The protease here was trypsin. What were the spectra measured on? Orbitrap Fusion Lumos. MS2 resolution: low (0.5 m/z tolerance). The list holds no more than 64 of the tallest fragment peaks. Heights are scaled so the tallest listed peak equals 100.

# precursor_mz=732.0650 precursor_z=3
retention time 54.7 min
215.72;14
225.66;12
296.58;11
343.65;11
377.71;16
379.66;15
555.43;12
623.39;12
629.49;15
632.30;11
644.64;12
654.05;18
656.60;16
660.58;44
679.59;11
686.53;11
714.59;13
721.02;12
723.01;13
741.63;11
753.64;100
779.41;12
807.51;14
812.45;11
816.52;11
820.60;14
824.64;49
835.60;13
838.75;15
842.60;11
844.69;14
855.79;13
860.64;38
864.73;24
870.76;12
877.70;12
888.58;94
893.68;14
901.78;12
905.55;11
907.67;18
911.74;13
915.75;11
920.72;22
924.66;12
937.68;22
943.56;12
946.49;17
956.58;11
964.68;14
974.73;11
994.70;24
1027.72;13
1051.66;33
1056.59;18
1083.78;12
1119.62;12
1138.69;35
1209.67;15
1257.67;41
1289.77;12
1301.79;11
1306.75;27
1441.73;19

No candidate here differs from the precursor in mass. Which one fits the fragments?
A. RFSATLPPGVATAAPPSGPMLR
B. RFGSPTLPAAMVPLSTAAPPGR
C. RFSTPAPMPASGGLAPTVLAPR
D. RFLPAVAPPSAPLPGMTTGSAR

C (RFSTPAPMPASGGLAPTVLAPR). Series b and y, matched ions: 6 for A, 1 for B, 23 for C and 6 for D.

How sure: very strong
Ions assigned: [(555.43, "y5"), (629.49, "b13++"), (654.05, "y14++"), (656.60, "y6"), (660.58, "b6"), (753.64, "y7"), (807.51, "y8-NH3"), (820.60, "b17++"), (824.64, "y8"), (888.58, "b8"), (920.72, "y9-NH3"), (937.68, "y9"), (946.49, "y20++"), (994.70, "y10"), (1051.66, "y11"), (1056.59, "b10"), (1138.69, "y12"), (1209.67, "y13"), (1257.67, "b13"), (1306.75, "y14"), (1441.73, "b15")]